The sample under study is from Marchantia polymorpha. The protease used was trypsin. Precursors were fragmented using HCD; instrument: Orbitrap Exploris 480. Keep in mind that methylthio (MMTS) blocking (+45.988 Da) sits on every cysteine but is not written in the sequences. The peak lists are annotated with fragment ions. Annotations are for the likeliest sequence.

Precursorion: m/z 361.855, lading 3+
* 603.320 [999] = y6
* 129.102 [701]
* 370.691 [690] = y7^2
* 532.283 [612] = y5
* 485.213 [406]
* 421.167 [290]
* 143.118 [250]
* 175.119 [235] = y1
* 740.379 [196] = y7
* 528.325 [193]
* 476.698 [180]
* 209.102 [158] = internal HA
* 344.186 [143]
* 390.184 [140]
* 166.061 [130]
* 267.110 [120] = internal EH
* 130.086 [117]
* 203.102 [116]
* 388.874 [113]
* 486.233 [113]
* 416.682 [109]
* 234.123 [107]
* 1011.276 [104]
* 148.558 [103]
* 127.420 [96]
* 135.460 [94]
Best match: ITEHAGSNVR [very likely]
Intensity explained: 46% | Bonds covered: 4 of 9 | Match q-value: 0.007 | Residues the ladder does not order: I1-E3, G6-V9